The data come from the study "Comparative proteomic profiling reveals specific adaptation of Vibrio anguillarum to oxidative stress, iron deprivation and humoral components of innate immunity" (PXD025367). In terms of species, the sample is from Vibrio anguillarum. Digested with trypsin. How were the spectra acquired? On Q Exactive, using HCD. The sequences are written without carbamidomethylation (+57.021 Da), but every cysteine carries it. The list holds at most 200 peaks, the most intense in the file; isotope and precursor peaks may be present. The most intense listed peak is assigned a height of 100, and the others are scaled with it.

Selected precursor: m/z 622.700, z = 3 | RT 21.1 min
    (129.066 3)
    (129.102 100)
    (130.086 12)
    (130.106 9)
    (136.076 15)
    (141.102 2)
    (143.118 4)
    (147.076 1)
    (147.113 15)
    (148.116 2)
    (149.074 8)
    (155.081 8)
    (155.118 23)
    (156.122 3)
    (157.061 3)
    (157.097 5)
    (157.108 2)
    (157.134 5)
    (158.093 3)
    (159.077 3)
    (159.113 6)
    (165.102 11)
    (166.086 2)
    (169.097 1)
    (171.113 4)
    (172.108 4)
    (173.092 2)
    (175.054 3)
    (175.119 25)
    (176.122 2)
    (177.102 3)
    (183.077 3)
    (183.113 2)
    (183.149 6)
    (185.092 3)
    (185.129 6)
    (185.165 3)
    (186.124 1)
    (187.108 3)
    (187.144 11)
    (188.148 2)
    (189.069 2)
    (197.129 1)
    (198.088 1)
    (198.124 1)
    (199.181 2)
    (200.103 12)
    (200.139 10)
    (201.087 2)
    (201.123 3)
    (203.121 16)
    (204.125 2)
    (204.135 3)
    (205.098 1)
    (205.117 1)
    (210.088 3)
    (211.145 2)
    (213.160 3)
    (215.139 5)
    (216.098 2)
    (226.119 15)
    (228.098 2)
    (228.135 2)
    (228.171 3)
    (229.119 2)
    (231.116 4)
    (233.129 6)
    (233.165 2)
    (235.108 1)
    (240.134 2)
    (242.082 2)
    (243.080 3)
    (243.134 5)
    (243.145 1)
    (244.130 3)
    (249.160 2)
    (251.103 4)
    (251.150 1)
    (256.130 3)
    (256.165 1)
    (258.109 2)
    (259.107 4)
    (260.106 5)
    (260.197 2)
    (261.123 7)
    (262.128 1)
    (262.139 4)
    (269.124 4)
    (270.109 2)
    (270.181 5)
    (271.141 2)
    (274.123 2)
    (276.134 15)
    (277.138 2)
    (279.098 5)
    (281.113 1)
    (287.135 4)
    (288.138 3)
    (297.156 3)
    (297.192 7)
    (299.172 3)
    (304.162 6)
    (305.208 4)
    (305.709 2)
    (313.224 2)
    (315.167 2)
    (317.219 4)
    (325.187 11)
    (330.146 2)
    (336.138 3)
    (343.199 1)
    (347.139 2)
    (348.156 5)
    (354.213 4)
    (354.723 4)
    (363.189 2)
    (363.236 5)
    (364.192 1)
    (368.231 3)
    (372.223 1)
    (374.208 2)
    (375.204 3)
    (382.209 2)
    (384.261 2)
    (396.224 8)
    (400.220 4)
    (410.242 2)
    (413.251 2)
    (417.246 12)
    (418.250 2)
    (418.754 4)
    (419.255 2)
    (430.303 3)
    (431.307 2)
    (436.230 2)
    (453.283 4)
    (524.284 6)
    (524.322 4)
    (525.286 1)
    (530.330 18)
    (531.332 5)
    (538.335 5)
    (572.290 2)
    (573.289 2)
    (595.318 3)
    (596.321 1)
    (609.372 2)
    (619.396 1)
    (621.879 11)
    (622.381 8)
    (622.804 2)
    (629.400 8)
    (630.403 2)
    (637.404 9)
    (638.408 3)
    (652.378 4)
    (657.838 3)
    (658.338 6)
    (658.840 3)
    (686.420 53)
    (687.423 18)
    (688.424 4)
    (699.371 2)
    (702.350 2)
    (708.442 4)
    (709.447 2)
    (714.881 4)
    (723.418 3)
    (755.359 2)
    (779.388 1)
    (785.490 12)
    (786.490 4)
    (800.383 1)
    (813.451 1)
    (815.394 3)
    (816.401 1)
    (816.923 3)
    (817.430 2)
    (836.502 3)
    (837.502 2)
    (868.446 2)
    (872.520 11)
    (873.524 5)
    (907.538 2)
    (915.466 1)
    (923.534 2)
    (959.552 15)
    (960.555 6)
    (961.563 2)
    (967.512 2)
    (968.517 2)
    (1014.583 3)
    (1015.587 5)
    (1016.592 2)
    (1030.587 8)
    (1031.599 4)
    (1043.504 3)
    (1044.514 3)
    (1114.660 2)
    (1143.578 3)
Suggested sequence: LAKPGAVAQASSVGVIIER
Confidence: almost certain
Also possible: none close
Chemical formula: C82H144N24O25
Share of listed intensity explained: 37%
Bonds covered: 15 of 18
Precursor neutral mass: 1865.078 Da
Stretches of unproven order: L1-A2, P4-A6
Peak labels:
686.420 y6
175.119 y1
530.330 y4
687.423 y6 iso1
226.119 int(PGA)
959.552 y9
785.490 y7
417.246 y3
325.187 int(PGAV)
872.520 y8
637.404 b7
396.224 int(PGAVA)
1030.587 y10
629.400 y5
297.192 int(AKP)
960.555 y9 iso1
524.284 int(PGAVAQ)
185.129 b2
304.162 y2
157.134 a2
873.524 y8 iso1
270.181 int(GVI)
531.332 y4 iso1
538.335 b6
400.220 y3-NH3
708.442 b8
418.754 b9++
1031.599 y10 iso1
354.213 int(AKPG)
688.424 y6 iso2
786.490 y7 iso1
287.135 y2-NH3
354.723 b8++
158.093 y1-NH3
299.172 int(VAQ)
836.502 b9
244.130 int(SVG)
638.408 b7 iso1
410.242 b9-NH3++
630.403 y5 iso1
228.135 int(GAV)
313.224 b3
271.141 int(AQA)
418.250 y3 iso1
907.538 b10
419.255 b9++ iso1
961.563 y9 iso2
176.122 y1 iso1
837.502 b9 iso1
157.108 y1-H2O
709.447 b8 iso1
525.286 int(PGAVAQ) iso1
197.129 b4-NH3++
256.165 int(VGV)
343.199 int(SVGV)
619.396 b7-H2O
Apparently also in the isolation window: MQSPYIVEVNQHNFR, 3+, precursor 621.30. Ions: b2 260.106, b3 347.139, y3 436.230, y4 573.289, y6 815.394, y8 1043.504